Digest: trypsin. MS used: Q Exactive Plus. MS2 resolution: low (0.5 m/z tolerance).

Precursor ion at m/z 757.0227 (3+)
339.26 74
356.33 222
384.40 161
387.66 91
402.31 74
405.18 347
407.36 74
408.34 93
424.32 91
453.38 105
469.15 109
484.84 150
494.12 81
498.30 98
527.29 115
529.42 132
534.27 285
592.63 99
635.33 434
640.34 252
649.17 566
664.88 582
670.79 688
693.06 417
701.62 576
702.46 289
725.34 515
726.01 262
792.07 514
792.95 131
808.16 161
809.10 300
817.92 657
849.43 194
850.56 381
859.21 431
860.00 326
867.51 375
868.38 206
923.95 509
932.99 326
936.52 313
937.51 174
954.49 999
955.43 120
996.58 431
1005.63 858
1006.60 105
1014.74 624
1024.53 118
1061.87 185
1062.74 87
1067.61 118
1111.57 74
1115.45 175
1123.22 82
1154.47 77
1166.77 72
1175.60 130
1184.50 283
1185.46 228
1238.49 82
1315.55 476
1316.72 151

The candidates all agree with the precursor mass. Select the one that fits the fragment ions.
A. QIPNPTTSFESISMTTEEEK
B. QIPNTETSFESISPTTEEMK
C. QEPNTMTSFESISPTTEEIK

A, which is QIPNPTTSFESISMTTEEEK.

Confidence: secure
Fragment matches:
- y8, 954.49
- b15^2+, 817.92
- y18^2+, 1014.74
- b17-H2O^2+, 923.95
- b12, 1315.55
- y5, 635.33
- b13-H2O^2+, 693.06
- y7, 867.51
- y3, 405.18
- b17^2+, 932.99
- b15-H2O^2+, 809.10
- y4, 534.27
- y7 13C, 868.38
- y7-H2O, 849.43
- b10, 1115.45
- b12 13C, 1316.72
- y8 13C, 955.43
- y9, 1067.61
- b4, 453.38
- y10, 1154.47
- b3, 339.26